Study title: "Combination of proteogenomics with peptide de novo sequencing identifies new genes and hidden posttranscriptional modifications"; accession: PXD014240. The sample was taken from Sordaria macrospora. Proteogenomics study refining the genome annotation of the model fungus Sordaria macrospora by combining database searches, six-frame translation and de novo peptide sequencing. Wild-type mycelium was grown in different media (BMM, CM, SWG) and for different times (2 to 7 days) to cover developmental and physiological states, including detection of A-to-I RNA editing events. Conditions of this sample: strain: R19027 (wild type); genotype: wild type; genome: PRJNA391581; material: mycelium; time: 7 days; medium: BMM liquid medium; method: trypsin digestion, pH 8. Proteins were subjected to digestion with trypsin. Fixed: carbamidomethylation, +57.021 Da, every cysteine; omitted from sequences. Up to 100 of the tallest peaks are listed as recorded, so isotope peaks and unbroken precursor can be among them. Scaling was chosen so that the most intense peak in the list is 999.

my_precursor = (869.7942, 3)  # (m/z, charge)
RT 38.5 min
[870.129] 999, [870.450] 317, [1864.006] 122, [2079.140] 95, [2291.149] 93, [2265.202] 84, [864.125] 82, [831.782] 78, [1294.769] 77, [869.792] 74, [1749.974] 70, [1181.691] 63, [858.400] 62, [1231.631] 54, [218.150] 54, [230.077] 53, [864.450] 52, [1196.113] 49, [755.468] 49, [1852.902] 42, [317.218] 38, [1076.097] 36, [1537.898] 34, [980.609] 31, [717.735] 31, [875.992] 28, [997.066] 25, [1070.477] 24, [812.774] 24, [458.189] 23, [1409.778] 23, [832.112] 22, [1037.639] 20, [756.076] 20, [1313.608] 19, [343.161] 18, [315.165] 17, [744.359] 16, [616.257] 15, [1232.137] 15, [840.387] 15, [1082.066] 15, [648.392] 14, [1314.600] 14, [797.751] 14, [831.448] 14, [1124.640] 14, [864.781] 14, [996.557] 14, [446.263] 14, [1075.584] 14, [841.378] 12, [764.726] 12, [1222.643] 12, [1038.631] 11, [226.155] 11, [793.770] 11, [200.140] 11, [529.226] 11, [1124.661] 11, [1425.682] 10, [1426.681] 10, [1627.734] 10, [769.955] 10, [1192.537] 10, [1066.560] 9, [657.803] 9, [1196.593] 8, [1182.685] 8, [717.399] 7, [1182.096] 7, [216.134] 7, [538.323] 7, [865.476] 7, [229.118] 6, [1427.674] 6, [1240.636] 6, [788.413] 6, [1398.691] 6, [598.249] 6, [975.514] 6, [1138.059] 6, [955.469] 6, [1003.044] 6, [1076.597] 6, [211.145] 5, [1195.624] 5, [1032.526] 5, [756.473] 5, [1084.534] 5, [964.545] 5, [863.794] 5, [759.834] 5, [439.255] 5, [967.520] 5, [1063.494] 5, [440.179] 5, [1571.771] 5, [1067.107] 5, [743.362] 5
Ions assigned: y2-H2O 200.140, int PL 211.145, int SK 216.134, y2 218.150, int PK 226.155, int LD 229.118, b3 230.077, a4 315.165, y3 317.218, b4 343.161, int PLVE 439.255, b5-H2O 440.179, y4 446.263, b5 458.189, b6 529.226, int PLVEV 538.323, b7-H2O 598.249, b7 616.257, b8 744.359, y7 755.468, y7 13C 756.473, y25^3 831.448, b9-H2O 840.387, b9-NH3 841.378, b9 858.400, precursor-H2O^3 863.794, precursor-NH3^3 864.125, precursor^3 869.792, y9 980.609, y19^2 996.557, y19^2 13C 997.066, y10 1037.639, b11 1070.477, y21^2 1075.584, y11 1124.661, y12 1181.691, y12 13C 1182.685, b24^2 1195.624, y13 1294.769, b13 1313.608, b13 13C 1314.600, y14 1409.778, y15 1537.898, b17 1627.734, y17 1749.974, b19 1852.902, y18 1864.006, y20 2079.140, y22 2265.202, b23 2291.149
Rank 1: DGGLDASKNPN[+0.9840]KDLGSGPKPLVEVAK
Chance of being right: 0.98
Alternatives: nothing close
PTMs: deamidation on N11
Elemental formula: C112H187N31O40
Precursor error: +2.2 ppm
Matched intensity: 43%
Source protein: Uncharacterized protein (SMACR_05340, A0A8S8ZSR6)
Residues: 308-333
Species: Sordaria macrospora
Observed mass: 2606.361 Da
Residues whose order the peaks leave open: P10-N11, P18-K19, P20-V22, A25-K26